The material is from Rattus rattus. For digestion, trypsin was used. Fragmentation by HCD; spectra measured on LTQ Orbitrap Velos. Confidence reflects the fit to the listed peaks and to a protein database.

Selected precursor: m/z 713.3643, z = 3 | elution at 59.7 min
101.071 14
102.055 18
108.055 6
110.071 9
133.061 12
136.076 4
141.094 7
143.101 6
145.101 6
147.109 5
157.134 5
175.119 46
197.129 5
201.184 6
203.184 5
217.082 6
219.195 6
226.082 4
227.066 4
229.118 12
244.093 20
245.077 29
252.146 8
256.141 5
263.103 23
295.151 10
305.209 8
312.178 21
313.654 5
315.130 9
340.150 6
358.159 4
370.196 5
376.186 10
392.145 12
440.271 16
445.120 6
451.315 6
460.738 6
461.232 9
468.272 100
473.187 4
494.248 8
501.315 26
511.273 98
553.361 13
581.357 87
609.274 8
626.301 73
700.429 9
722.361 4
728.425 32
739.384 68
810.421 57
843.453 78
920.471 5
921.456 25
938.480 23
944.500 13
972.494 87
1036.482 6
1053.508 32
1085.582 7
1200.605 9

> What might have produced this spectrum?
[+304.2054]-YLFDEIDQALDAQHR
Estimated confidence: 99%

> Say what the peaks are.
immonium Q at 101.071; immonium E at 102.055; immonium H at 110.071; immonium Y at 136.076; y1 at 175.119; int DE-CO at 217.082; int DE-H2O at 227.066; int ID at 229.118; int DQ at 244.093; int DE at 245.077; y4²⁺ at 256.141; int FD at 263.103; y2-NH3 at 295.151; cleaved tag at 305.209; y2 at 312.178; y5²⁺ at 313.654; int DQA at 315.130; int DEI-H2O at 340.150; int DEI at 358.159; y6²⁺ at 370.196; int LFD at 376.186; int FDE at 392.145; y8-H2O²⁺ at 460.738; y8-NH3²⁺ at 461.232; b1 at 468.272; int DEID at 473.187; y4-NH3 at 494.248; y4 at 511.273; a2 at 553.361; b2 at 581.357; y5-NH3 at 609.274; y5 at 626.301; a3 at 700.429; y6-NH3 at 722.361; b3 at 728.425; y6 at 739.384; y7 at 810.421; b4 at 843.453; y8-H2O at 920.471; y8-NH3 at 921.456; y8 at 938.480; a5 at 944.500; b5 at 972.494; y9-NH3 at 1036.482; y9 at 1053.508; b6 at 1085.582; b7 at 1200.605

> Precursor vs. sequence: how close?
The error is -1.7 ppm relative to the theoretical m/z of 713.3655.

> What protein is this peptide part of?
Structural maintenance of chromosomes protein 3 (Smc3, P97690, Rattus norvegicus), residues 1140 to 1154.

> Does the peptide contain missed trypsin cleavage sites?
No.

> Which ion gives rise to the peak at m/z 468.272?
You are looking at b1 at m/z 468.272, which corresponds to the first residue (Y), charge 1+.